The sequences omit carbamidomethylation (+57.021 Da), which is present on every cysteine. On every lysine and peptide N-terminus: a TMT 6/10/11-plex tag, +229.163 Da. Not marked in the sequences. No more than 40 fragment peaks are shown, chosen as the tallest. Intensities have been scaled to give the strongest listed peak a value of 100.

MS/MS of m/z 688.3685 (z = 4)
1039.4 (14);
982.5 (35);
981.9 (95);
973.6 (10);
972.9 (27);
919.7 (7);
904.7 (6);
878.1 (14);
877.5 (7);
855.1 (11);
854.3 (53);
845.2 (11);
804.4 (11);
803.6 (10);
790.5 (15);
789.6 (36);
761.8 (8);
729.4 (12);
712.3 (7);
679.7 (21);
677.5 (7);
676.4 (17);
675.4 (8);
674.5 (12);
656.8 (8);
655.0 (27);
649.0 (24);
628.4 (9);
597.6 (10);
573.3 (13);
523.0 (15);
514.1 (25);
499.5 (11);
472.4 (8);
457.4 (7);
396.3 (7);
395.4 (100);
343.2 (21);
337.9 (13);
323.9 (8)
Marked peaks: y6+ (628.4), y7+ +T (729.4), y9++ +MH (499.5), y16++ (854.3), y17++ +T (904.7), y19++ +PG (981.9), y19+++ (655.0), y20++ +D (1039.4), y23+++ +PPH (803.6), b1+ +L (343.2), b4+ +PPH (674.5), b4++ (337.9), b5+ +D (789.6), b5++ (395.4), b7++ +PG (472.4), b8++ +T (523.0), b15++ (877.5), y16-H2O++ (845.2), b5+ isotope (790.5)
Proposed peptides:
1) LPPHDPGTPVLSVVDMHTGGEPLR, probability 90%
Molecular formula: C119[13C]4H197N32[15N]O36S
Theoretical neutral mass: 2749.4424 Da
Error: +0.9 ppm
Explained intensity: 63%
Bonds covered: 8 of 23
From protein: Trans-3-hydroxy-L-proline dehydratase (L3HYPDH, Q96EM0)
Taxon: Homo sapiens

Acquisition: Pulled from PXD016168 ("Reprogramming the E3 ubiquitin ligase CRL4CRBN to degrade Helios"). Species sampled: Homo sapiens. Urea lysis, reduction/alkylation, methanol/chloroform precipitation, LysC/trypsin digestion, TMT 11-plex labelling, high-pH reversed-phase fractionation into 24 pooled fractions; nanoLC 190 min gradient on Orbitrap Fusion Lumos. Experimental condition: run type: fraction series; strain: Jurkat; material: cells; health: T-cell acute lymphoblastic leukemia cell line; time: 4 hours; tmt channels: vehicle (DMSO) x3, ALV1 1 µM, ALV2 1 µM; fraction: 13. For digestion, trypsin was used. Mass spectrometer: Orbitrap Fusion Lumos. Fragmentation method: CID. MS2 resolution: low (0.5 m/z tolerance).